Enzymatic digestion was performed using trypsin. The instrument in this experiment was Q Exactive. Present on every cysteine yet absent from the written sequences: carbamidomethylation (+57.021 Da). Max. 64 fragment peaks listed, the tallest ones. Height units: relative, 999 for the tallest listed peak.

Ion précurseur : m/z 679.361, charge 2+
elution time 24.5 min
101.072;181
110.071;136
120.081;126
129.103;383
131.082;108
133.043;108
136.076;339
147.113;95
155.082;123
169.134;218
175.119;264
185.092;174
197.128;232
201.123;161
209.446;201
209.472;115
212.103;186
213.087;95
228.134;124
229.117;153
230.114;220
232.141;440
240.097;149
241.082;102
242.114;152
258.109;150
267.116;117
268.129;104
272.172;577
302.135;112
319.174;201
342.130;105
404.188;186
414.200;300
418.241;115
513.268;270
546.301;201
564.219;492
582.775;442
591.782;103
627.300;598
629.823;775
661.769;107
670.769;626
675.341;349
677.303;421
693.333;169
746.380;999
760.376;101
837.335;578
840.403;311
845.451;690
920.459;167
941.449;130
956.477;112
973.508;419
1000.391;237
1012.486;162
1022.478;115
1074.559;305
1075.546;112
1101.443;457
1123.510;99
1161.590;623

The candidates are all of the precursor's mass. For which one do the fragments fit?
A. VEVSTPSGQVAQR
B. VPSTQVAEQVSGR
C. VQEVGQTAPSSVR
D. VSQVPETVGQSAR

Option B, VPSTQVAEQVSGR. The number of matched b and y ions is 3 for A, 14 for B, 5 for C and 2 for D.

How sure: 99%
Identified fragments:
746.380  y7+
629.823  y12++
845.451  y8+
1161.590  y11+
232.141  y2+
973.508  y9+
675.341  y6+
1074.559  y10+
414.200  PSTQ internal
513.268  b5+
175.119  y1+
197.128  b2+
169.134  a2+
546.301  y5+
319.174  y3+
101.072  imm. Q
418.241  y4+
956.477  y9-NH3+